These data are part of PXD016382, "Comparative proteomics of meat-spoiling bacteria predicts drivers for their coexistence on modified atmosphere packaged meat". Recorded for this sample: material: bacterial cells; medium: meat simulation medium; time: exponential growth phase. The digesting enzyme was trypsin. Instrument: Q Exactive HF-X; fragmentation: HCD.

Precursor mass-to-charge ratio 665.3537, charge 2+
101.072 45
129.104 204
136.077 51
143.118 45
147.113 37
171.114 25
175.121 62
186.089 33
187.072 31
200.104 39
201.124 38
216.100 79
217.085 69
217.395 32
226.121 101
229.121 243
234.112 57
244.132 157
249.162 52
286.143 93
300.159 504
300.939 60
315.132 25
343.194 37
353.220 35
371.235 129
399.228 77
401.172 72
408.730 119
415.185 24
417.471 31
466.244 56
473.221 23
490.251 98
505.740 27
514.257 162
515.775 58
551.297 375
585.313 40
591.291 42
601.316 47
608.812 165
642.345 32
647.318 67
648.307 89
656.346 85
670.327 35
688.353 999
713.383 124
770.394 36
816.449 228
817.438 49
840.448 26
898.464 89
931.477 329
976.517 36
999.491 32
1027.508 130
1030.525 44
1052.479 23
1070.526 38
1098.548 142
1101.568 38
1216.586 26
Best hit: IDAVDKPTPMSR (very strong)
Formula: C56H96N16O19S
Calculated mass: 1328.6758 Da
Matched intensity: 67%
Bond coverage: 9 of 11
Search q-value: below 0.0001
Labelled peaks:
101.072 45 n/a
129.104 204 n/a
136.077 51 n/a
143.118 45 AV-CO internal
147.113 37 n/a
171.114 25 AV internal
175.121 62 y1
186.089 33 n/a
187.072 31 DA internal
200.104 39 n/a
201.124 38 a2
216.100 79 n/a
217.085 69 n/a
217.395 32 n/a
226.121 101 n/a
229.121 243 b2
234.112 57 n/a
244.132 157 DK internal
249.162 52 n/a
286.143 93 DAV internal
300.159 504 b3
300.939 60 n/a
315.132 25 n/a
343.194 37 n/a
353.220 35 n/a
371.235 129 a4
399.228 77 b4
401.172 72 DAVD internal
408.730 119 y7^2+
415.185 24 n/a
417.471 31 n/a
466.244 56 y8^2+
473.221 23 y4-NH3
490.251 98 y4
505.740 27 n/a
514.257 162 b5
515.775 58 y9^2+
551.297 375 y10^2+
585.313 40 n/a
591.291 42 y5
601.316 47 n/a
608.812 165 y11^2+
642.345 32 b6
647.318 67 n/a
648.307 89 n/a
656.346 85 precursor-H2O^2+
670.327 35 n/a
688.353 999 y6
713.383 124 n/a
770.394 36 n/a
816.449 228 y7
817.438 49 n/a
840.448 26 b8
898.464 89 n/a
931.477 329 y8
976.517 36 n/a
999.491 32 n/a
1027.508 130 n/a
1030.525 44 n/a
1052.479 23 n/a
1070.526 38 n/a
1098.548 142 n/a
1101.568 38 n/a
1216.586 26 n/a
Probably co-isolated: WREIQGQEAQS, charge 2, m/z 666.33; its peaks: 234.112 (y2), 343.194 (b2), 713.383 (b5), 898.464 (b7), 1027.508 (b8), 1098.548 (b9)